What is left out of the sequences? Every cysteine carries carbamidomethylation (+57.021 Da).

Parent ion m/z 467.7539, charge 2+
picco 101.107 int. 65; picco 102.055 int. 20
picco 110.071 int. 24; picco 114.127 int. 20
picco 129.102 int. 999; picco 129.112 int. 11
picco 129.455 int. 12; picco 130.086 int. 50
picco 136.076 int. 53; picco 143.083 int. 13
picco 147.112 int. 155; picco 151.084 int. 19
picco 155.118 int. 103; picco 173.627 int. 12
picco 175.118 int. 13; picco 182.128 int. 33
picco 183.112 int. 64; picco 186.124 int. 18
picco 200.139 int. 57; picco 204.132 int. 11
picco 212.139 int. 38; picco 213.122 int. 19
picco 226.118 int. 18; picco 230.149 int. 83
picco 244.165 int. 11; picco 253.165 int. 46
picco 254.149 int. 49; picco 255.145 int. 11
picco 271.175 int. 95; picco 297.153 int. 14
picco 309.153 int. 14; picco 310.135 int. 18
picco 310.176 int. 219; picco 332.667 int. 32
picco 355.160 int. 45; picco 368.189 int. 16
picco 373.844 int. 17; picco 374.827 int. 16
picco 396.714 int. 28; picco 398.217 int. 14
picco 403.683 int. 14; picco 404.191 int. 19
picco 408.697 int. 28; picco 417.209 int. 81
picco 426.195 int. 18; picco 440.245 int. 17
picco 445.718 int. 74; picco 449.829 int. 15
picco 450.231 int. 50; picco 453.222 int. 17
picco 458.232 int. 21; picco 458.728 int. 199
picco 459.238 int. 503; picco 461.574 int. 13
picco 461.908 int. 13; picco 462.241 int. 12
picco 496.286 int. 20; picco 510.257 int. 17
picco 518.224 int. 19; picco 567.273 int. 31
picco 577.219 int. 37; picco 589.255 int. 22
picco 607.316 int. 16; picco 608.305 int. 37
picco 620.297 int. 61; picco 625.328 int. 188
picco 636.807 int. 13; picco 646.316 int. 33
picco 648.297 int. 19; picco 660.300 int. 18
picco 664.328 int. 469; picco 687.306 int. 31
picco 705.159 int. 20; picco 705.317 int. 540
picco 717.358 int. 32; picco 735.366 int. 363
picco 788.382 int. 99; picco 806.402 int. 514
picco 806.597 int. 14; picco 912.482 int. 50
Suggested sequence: KAAPGAEYK (confident, 99%)
Modifications: none; Monoisotopic mass: 933.4920 Da; Precursor mass error: +1.4 ppm; Share of listed intensity explained: 68%; Backbone bonds with an ion: 8 of 8; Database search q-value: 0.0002; Protein: RRP12-like protein (Rrp12, Q6P5B0); Protein's organism: Mus musculus; Observed mass: 933.493 Da; Stretches of unproven order: none
Fragment assignments: 101.107 (a1), 102.055 (imm. E), 129.102 (y1-H2O), 130.086 (y1-NH3), 136.076 (imm. Y), 143.083 (int AA), 147.112 (y1), 182.128 (b2-H2O), 183.112 (b2-NH3), 200.139 (b2), 226.118 (int APG), 253.165 (b3-H2O), 254.149 (b3-NH3), 271.175 (b3), 297.153 (int AAPG), 310.176 (y2), 332.667 (y6(2+)), 355.160 (int PGAE), 368.189 (y7(2+)), 459.238 (parent-NH3(2+)), 496.286 (b6), 510.257 (y4), 518.224 (int PGAEY), 567.273 (y5), 607.316 (b7-H2O), 608.305 (b7-NH3), 625.328 (b7), 646.316 (y6-H2O), 664.328 (y6), 717.358 (y7-H2O), 735.366 (y7), 806.402 (y8)

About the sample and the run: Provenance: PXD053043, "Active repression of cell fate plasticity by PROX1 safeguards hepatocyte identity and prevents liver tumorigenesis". The material is from Mus musculus. The study asks whether lineage-specific repressors such as PROX1 actively suppress alternative cell fates to safeguard hepatocyte identity and prevent liver cancer. For the proteomics part, PROX1 was immunoprecipitated from nuclear lysates of mouse liver and hippocampus, with control IgG pull-downs, to identify PROX1 interaction partners. Conditions of this sample: strain: C57BL/6N; extract: nuclear lysate immunoprecipitation. The sample was digested using trypsin. Which instrument and fragmentation? Orbitrap Exploris 480 and HCD.